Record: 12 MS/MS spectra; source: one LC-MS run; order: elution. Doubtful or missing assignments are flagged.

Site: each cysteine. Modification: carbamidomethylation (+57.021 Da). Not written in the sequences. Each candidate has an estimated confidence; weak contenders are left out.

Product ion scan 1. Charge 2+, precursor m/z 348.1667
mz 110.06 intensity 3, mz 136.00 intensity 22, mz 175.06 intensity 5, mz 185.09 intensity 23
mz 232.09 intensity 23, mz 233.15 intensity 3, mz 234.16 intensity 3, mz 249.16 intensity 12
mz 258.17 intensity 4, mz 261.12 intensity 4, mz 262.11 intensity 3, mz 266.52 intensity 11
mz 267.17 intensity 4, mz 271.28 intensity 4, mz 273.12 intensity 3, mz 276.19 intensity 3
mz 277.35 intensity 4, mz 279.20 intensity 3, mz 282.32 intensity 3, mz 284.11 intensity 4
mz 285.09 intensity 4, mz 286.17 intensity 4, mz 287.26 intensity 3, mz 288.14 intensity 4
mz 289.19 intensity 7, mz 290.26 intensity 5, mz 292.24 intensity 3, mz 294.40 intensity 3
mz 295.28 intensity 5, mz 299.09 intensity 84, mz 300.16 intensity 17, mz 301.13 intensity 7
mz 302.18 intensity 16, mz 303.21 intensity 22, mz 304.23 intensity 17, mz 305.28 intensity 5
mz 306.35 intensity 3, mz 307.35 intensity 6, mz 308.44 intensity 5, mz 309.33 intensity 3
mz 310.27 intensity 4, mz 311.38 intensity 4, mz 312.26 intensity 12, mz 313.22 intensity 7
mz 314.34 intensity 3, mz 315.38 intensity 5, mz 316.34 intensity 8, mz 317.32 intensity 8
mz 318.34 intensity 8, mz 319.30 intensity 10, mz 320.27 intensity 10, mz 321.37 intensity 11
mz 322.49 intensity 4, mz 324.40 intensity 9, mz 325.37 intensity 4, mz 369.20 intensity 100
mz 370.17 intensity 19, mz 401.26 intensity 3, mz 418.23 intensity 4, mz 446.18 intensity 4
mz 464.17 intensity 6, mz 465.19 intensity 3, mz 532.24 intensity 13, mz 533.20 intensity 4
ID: none found

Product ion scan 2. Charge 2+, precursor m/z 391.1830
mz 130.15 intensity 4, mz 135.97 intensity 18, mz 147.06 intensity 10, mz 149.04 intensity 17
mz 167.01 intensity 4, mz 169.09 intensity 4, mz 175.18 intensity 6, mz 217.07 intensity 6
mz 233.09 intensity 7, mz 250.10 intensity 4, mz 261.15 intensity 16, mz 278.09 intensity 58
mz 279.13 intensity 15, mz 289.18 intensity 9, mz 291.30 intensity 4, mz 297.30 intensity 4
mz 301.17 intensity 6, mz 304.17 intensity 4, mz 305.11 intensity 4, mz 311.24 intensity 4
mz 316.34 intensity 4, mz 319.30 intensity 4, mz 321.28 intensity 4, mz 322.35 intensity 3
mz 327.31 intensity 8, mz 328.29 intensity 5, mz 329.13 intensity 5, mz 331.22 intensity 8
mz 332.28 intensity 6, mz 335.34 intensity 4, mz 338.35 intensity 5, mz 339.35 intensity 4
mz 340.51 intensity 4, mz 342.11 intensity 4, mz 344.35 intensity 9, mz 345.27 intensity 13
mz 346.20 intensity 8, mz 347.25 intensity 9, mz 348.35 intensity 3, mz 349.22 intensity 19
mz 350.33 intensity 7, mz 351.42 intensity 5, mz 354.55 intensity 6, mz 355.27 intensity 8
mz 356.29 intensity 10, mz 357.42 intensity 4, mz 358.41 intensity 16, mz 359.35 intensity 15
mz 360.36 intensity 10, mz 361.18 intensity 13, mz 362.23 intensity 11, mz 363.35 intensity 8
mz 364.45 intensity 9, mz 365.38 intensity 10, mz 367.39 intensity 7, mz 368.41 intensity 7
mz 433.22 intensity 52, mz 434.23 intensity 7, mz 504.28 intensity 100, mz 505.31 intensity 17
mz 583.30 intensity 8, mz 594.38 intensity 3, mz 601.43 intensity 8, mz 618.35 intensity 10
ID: YNAGSNR (70%); or something unlisted (30%)
Identified fragments: 175.18 y_1 | 250.10 a_2 | 261.15 b_2-NH3 | 278.09 b_2 | 289.18 y_2 | 331.22 b_3-H2O | 349.22 b_3 | 433.22 y_4 | 434.23 y_4 M+1 | 504.28 y_5 | 505.31 y_5 M+1 | 618.35 y_6

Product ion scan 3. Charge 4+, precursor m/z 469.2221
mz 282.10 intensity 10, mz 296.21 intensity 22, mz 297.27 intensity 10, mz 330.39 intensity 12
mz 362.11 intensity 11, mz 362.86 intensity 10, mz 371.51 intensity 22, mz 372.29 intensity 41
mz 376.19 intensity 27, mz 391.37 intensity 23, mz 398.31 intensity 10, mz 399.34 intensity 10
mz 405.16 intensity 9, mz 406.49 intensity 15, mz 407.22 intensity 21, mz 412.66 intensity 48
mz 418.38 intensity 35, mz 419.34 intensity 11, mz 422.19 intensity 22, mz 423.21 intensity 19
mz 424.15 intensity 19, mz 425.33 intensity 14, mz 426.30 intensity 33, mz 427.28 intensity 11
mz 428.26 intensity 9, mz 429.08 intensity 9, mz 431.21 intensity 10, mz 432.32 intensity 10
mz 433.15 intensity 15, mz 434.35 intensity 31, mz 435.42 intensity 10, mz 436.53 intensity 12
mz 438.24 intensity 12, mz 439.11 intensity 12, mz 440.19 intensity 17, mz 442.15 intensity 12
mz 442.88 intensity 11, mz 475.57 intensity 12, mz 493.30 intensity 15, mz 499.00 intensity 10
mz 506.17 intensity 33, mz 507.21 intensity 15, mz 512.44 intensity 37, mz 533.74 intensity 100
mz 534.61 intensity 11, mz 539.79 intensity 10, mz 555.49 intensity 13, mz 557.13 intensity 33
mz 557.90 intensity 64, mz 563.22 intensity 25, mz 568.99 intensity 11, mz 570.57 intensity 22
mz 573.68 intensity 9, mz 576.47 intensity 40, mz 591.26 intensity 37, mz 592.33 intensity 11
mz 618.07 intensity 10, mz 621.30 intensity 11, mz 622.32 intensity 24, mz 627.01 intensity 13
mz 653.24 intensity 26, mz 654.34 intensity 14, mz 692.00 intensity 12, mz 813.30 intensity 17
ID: no confident match

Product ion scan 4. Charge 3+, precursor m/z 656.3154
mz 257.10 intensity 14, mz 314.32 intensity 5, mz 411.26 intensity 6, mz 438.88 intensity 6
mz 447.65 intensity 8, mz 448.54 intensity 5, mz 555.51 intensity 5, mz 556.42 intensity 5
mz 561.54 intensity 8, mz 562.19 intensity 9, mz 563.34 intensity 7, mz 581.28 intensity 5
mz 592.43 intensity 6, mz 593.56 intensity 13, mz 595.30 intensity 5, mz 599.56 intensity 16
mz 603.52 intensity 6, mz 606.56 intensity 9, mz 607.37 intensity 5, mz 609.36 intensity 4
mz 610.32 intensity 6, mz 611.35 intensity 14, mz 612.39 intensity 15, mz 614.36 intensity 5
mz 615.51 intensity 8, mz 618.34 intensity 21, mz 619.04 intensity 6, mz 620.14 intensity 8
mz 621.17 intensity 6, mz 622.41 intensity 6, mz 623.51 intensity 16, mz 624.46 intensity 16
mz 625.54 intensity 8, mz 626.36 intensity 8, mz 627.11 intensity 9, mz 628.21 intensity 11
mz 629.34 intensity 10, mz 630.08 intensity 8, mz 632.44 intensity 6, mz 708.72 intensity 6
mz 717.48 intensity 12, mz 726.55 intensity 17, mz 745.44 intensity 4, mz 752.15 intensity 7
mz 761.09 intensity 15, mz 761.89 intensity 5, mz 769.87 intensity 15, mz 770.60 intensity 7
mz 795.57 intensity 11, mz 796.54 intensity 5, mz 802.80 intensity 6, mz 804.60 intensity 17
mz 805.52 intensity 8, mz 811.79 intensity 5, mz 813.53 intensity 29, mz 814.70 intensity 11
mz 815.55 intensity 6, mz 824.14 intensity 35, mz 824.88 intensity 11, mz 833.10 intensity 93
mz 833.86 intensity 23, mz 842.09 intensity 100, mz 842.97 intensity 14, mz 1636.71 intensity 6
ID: GGGIGSSGLGNTDRYEDRR (99%)
PTMs: none
Identified fragments: 257.10 a_4 | 411.26 b_6-H2O | 447.65 y_6++ | 599.56 y_16+++ | 606.56 b_14-H2O++ | 615.51 b_14++ | 618.34 y_17+++ | 632.44 y_10-H2O++ | 717.48 y_12-H2O++ | 726.55 y_12++ | 761.09 y_13-H2O++ or b_16++ | 769.87 y_13++ | 804.60 y_14-H2O++ | 813.53 y_14++ | 833.10 y_15-H2O++ | 842.09 y_15++ | 1636.71 b_17

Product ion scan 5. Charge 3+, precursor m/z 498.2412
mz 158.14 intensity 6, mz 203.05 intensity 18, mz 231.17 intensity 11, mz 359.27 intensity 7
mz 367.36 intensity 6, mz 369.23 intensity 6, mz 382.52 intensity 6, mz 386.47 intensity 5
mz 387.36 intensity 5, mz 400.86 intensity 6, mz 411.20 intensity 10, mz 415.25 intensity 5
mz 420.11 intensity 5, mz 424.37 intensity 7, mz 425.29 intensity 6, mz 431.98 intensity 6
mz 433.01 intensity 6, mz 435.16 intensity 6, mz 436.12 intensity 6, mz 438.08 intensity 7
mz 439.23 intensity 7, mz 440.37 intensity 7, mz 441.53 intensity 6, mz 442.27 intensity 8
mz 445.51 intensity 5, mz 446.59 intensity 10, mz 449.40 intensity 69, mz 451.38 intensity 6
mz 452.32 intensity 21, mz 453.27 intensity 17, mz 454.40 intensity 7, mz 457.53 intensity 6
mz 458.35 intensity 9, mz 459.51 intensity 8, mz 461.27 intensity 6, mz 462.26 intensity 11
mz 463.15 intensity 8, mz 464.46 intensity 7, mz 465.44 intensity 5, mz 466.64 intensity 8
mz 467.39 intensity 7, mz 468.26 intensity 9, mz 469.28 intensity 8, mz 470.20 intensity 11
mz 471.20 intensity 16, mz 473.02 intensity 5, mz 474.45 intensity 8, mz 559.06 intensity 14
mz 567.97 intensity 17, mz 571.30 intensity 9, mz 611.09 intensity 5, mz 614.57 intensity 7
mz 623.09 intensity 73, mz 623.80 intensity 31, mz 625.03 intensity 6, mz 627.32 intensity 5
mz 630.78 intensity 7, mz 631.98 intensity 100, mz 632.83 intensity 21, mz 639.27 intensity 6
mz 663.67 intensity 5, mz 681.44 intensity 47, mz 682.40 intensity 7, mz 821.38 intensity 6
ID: MVQEIASYEAHSK (98%)
PTMs: none
Identified fragments: 203.05 a_2 | 231.17 b_2 | 359.27 b_3 | 411.20 y_7++ | 442.27 y_4 | 446.59 y_8++ | 470.20 b_4-H2O | 471.20 b_4-NH3 | 567.97 y_10++ | 571.30 y_5 | 623.09 y_11-H2O++ | 631.98 y_11++ | 681.44 y_12++ | 821.38 y_7

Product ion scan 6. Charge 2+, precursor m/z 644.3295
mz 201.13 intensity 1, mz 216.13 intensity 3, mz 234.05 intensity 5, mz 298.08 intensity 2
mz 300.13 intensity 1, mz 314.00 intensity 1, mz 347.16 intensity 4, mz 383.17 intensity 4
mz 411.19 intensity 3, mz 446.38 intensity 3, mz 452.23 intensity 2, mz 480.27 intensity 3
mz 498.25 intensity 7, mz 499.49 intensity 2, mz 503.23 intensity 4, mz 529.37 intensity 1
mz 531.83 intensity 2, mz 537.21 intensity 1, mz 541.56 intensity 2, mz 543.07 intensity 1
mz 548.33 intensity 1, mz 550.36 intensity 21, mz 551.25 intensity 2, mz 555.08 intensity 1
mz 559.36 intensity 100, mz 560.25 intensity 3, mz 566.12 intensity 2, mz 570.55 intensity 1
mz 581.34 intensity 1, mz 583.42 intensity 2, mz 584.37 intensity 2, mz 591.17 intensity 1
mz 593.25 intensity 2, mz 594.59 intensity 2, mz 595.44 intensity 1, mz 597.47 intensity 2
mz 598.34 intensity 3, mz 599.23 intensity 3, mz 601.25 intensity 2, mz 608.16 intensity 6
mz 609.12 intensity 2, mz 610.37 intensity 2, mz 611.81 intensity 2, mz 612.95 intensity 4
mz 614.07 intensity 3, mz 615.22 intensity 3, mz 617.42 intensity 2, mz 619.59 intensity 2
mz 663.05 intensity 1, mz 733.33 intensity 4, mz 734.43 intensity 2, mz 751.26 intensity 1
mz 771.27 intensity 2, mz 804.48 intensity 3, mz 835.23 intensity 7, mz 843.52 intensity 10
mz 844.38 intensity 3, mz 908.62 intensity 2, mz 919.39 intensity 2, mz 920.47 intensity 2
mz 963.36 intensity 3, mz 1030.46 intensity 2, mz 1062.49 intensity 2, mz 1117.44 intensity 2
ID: GLPTDATEQTVR (50%); or something unlisted (50%)
Identified fragments: 503.23 y_4 | 550.36 y_10-H2O++ | 559.36 y_10++ | 615.22 y_5-NH3 | 733.33 y_6 | 734.43 y_6 M+1 | 804.48 y_7 | 919.39 y_8

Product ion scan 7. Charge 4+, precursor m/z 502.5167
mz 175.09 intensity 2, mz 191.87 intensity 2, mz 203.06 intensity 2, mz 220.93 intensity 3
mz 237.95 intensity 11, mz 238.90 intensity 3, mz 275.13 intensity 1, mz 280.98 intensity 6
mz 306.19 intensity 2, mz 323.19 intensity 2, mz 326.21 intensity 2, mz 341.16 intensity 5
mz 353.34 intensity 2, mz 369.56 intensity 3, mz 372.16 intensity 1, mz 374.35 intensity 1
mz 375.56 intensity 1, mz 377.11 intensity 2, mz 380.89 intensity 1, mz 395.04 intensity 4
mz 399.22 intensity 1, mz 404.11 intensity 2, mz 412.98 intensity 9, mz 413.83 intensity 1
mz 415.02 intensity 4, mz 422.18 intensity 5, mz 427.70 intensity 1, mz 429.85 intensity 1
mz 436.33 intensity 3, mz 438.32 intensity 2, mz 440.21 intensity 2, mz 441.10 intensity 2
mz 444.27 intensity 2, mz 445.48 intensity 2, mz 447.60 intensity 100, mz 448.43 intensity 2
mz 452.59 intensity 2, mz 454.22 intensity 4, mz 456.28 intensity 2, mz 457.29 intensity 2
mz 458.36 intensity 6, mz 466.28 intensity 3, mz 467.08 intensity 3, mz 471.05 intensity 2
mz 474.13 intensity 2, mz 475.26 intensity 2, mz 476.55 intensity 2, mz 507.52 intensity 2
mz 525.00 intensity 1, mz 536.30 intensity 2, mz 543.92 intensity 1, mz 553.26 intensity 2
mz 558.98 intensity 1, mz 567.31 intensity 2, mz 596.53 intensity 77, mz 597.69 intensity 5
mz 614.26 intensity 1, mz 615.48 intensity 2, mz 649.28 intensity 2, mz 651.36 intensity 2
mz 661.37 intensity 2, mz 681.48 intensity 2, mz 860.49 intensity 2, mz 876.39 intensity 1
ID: none found

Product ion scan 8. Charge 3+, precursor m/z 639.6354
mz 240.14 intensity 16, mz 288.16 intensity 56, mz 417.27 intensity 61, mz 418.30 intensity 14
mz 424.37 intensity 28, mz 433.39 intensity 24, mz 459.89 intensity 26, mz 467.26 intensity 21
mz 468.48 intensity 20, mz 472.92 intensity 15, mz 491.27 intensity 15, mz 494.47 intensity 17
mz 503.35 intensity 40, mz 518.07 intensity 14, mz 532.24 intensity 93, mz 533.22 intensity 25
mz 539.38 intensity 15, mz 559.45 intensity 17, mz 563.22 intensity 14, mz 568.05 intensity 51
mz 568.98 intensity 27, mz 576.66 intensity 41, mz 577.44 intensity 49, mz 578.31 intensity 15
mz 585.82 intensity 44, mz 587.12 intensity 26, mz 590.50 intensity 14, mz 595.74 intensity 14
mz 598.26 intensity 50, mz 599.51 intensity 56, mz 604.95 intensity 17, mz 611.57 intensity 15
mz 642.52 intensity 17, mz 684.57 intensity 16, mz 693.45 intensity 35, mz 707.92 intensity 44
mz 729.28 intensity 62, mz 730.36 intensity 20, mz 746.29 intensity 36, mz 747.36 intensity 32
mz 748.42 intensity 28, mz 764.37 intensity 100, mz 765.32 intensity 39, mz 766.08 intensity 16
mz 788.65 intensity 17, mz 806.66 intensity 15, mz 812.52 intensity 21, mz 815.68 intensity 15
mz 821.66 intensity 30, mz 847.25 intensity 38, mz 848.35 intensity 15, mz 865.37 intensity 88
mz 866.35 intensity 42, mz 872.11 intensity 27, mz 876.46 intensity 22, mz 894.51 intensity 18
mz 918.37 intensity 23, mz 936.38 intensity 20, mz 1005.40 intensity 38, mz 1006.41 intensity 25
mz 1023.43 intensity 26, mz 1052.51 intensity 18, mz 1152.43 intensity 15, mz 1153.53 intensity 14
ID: EKQVMMFSATMTDELR (99%)
PTMs: none
Identified fragments: 240.14 b_2-H2O | 288.16 y_2 | 417.27 y_3 | 418.30 y_3 M+1 | 433.39 y_7++ | 459.89 y_8-H2O++ | 467.26 b_4-H2O | 491.27 b_8++ | 532.24 y_4 | 533.22 y_4 M+1 | 577.44 b_10++ | 585.82 y_10++ | 598.26 b_5-H2O | 693.45 b_12++ | 729.28 b_6-H2O | 764.37 y_6 | 765.32 y_6 M+1 | 815.68 b_14++ | 865.37 y_7 | 866.35 y_7 M+1 | 872.11 b_15++ | 876.46 b_7-H2O | 894.51 y_15++ or b_7 | 936.38 y_8 | 1023.43 y_9 | 1052.51 b_9

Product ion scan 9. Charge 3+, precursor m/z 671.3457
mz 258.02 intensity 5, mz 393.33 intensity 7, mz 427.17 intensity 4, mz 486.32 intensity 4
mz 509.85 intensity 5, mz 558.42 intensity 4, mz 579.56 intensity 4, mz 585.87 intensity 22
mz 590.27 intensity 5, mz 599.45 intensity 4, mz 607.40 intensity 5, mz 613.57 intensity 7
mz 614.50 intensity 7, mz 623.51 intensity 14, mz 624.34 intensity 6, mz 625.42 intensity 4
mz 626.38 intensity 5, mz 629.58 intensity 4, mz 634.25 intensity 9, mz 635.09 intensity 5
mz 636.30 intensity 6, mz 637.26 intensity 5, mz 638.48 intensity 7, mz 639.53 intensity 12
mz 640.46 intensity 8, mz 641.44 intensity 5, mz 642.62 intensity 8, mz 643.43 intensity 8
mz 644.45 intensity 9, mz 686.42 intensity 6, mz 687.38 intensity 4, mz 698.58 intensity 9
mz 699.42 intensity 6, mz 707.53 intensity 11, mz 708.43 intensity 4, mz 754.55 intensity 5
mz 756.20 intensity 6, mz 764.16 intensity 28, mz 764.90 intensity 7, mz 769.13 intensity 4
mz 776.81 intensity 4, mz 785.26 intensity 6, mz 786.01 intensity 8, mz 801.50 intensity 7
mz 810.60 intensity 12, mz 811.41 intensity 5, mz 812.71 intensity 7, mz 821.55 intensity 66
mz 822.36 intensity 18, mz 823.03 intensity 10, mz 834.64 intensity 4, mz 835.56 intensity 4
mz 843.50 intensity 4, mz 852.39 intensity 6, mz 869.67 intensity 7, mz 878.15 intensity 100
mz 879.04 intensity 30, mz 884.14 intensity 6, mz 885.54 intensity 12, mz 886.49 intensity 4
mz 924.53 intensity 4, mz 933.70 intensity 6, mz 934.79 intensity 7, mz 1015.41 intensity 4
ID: SGILDLQEQHHFVDFVK (99%)
PTMs: none
Identified fragments: 258.02 b_3 | 393.33 y_3 | 486.32 b_5 | 585.87 y_14+++ | 599.45 b_6 | 607.40 y_5 | 623.51 y_15+++ | 634.25 y_10-H2O++ | 642.62 y_16+++ | 698.58 y_11-H2O++ | 707.53 y_11++ | 754.55 y_6 | 764.16 y_12++ | 810.60 b_14++ | 821.55 y_13++ | 878.15 y_14++

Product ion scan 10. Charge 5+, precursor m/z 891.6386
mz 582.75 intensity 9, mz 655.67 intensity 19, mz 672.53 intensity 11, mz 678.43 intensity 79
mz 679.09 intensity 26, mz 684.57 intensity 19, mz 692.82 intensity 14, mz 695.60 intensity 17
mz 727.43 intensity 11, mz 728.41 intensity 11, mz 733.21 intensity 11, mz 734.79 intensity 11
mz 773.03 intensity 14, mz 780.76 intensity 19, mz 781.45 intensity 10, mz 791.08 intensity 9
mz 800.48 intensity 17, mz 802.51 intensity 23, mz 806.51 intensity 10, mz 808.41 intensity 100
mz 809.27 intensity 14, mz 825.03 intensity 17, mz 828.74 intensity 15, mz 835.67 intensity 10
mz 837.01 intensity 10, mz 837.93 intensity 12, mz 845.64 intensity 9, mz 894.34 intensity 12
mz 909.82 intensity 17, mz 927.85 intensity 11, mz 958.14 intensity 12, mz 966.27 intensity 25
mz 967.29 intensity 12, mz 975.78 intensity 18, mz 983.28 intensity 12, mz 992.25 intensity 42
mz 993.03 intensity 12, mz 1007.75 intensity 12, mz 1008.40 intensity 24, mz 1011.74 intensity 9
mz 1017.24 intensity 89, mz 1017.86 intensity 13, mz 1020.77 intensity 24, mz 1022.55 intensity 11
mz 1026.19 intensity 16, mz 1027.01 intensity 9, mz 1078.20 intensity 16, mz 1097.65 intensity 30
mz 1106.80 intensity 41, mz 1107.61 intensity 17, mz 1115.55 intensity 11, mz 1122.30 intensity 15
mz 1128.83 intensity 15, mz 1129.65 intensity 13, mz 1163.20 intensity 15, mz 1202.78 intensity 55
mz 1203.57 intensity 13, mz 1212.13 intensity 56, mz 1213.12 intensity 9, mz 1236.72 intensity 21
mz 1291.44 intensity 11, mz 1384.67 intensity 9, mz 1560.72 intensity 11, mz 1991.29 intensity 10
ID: unknown

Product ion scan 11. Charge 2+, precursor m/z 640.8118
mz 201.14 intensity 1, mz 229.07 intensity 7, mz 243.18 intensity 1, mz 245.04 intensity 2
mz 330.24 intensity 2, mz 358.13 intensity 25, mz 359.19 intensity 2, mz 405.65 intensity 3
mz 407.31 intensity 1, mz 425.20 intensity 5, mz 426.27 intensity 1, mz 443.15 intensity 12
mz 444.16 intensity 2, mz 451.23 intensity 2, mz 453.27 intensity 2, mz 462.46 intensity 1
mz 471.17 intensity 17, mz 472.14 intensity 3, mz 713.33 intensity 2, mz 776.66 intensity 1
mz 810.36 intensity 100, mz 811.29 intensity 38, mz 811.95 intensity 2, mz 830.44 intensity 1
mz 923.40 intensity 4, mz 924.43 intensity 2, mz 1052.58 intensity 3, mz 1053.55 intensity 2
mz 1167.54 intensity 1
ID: no reliable match

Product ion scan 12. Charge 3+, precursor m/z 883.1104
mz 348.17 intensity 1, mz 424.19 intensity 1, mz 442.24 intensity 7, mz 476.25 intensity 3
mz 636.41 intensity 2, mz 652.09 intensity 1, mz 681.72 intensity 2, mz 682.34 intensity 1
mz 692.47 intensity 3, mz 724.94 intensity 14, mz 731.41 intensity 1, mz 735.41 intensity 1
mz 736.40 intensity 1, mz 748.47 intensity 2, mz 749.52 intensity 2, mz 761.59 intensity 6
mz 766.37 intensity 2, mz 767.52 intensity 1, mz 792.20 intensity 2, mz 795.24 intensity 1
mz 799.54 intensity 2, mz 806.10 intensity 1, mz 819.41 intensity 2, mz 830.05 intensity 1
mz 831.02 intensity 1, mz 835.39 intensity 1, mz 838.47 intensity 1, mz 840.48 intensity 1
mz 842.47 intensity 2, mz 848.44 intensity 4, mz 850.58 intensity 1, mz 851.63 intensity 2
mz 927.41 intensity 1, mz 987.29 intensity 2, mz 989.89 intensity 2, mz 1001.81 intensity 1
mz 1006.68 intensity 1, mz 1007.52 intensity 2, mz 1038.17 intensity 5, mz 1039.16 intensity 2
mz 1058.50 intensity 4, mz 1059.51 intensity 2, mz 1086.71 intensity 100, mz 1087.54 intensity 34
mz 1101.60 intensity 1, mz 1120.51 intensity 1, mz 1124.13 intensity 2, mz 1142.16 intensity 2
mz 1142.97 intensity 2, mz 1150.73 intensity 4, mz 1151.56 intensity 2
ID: SFLQPPPALLSGLDSSELECHPPR (90%)
PTMs: only the fixed ones
Identified fragments: 476.25 b_4 | 692.47 y_19+++ | 724.94 y_20+++ | 792.20 y_14++ | 1038.17 y_19++ | 1086.71 y_20++ | 1150.73 y_21++

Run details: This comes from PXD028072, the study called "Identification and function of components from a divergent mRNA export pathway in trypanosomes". The sample comes from Trypanosoma cruzi Dm28c. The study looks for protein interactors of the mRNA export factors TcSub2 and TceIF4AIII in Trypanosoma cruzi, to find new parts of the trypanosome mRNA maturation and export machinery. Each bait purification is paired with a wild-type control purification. Sample conditions: strain: Dm28c; treatment: pull-down bait TcSub2. For digestion, trypsin was used. MS/MS acquired on LTQ Orbitrap XL ETD. Fragment m/z values are accurate only to about 0.5.